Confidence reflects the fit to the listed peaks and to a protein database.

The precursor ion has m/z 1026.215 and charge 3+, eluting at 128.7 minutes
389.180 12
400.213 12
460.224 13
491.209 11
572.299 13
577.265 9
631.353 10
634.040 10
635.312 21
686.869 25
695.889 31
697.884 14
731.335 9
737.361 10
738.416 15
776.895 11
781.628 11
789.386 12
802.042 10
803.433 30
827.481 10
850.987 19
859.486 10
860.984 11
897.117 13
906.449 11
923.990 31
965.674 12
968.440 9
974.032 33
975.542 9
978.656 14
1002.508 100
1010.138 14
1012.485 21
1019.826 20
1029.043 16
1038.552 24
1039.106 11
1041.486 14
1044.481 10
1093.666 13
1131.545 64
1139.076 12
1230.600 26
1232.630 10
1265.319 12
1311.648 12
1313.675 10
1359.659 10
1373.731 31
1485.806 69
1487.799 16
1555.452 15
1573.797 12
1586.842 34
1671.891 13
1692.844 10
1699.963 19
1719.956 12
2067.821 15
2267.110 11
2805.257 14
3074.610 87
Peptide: [Acetyl]-MQIFVKTLTGKTITLEVEPSDTIENVK [60%]
Explained peaks:
y9: 1002.508
y10: 1131.545
y11: 1230.600
y12: 1359.659
y14: 1573.797
b12++: 695.889
b15++: 859.486
y19-NH3++: 1029.043
b12-NH3: 1373.731
b15-H2O: 1699.963
b15-NH3++: 850.987

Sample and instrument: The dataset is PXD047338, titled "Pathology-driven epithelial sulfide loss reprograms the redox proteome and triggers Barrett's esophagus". The sample material stems from Homo sapiens. Biopsies lysed in HEN buffer with NBF-Cl; persulfidated proteins enriched (dimedone-based switch) or total proteome after methanol/chloroform precipitation; trypsin digestion, HLB desalting; nanoLC C18 gradient, timsTOF Pro 2 PASEF DDA; PEAKS Online. Experimental condition: material: esophageal biopsy. Digestion was done with trypsin. The spectra were recorded on timsTOF Pro 2.